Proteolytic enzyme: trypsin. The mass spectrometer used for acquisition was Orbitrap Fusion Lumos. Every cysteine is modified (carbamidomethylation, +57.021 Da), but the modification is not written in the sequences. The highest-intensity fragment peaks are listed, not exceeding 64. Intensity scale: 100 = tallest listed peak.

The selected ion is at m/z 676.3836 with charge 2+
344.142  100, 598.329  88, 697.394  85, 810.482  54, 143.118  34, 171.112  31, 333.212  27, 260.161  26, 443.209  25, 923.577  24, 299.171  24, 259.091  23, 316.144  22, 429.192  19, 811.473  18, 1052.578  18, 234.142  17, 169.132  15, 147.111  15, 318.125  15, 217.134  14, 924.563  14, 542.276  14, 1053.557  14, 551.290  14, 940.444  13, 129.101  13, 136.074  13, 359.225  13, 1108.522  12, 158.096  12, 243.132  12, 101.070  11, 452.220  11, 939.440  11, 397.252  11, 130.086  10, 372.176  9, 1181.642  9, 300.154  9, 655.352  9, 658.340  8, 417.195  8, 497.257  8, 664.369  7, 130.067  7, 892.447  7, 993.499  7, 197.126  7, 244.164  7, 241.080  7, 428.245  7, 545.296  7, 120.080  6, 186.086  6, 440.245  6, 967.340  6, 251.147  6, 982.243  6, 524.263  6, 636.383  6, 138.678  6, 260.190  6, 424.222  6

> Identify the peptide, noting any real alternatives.
GLEELLVGGSHLK [0.99]

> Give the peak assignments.
129.10 y1-H2O
130.09 y1-NH3
143.12 a2
147.11 y1
171.11 b2
260.19 y2
300.15 b3
372.18 internal-LEE
397.25 y3
429.19 b4
524.26 b5-H2O
542.28 b5
598.33 y6
655.35 b6
697.39 y7
810.48 y8
923.58 y9
1181.64 y11

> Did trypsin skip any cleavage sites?
No missed cleavages.

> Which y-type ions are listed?
y1, y2, y3, y6, y7, y8, y9 and y11.

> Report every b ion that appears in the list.
b2, b3, b4, b5 and b6.

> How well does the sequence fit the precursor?
Calculated m/z 676.3826 implies an error of +1.4 ppm.